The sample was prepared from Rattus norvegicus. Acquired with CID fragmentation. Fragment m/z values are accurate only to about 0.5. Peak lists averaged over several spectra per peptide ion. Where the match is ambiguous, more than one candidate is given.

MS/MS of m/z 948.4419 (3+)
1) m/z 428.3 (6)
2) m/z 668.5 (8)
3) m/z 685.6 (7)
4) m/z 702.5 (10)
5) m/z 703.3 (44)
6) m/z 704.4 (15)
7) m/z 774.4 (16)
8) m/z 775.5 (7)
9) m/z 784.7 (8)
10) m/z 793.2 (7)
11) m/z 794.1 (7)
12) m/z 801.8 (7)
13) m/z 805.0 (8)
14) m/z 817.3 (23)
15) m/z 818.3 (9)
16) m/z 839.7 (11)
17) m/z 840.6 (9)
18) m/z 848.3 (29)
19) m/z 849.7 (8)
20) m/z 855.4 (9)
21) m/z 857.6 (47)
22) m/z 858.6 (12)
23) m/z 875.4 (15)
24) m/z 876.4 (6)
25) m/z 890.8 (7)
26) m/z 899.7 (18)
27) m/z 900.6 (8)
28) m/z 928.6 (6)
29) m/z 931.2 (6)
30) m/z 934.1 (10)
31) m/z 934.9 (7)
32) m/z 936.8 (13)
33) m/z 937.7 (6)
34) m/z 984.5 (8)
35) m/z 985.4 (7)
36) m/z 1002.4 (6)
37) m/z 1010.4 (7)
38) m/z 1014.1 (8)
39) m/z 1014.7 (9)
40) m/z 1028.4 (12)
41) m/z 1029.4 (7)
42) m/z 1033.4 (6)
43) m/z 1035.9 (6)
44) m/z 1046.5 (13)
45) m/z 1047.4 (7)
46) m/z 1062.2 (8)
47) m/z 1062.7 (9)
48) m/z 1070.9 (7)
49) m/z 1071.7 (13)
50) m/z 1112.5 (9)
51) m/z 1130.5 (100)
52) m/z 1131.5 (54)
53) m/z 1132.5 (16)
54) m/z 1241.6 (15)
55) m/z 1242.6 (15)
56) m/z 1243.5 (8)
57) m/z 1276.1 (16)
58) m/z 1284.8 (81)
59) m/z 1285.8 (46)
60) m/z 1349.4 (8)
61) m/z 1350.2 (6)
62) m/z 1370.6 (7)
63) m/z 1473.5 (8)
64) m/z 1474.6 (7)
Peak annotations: 1130.5 y12; 1284.8 b25²⁺; 1131.5 y12 isotope; 857.6 b15²⁺; 703.3 y7; 817.3 b7; 899.7 y18²⁺ or b26³⁺; 774.4 y8; 704.4 y7 isotope; 1242.6 b11; 875.4 y9; 1241.6 y13-NH3; 1071.7 y21²⁺; 1046.5 b9; 1028.4 b9-H2O; 1112.5 y12-H2O; 818.3 b7 isotope; 1062.7 y21-H2O²⁺ or b20-NH3²⁺; 1062.2 b20-H2O²⁺; 1349.4 b26²⁺; 1014.1 y20²⁺; 1243.5 b11 isotope; 775.5 y8 isotope; 1370.6 b12; 1047.4 b9 isotope; 1033.4 y11; 876.4 y9 isotope
Candidates:
1. (+42.01)-MEEGGRDKTPVQSQQPSATAPSGADEK: 0.99
Formula: C115H187N35O47S; Calculated monoisotopic mass: 2842.3039 Da; Backbone bonds with an ion: 12 of 26; From protein: 26S proteasome non-ATPase regulatory subunit 2 (Psmd2, Q4FZT9); Position in protein: 1-27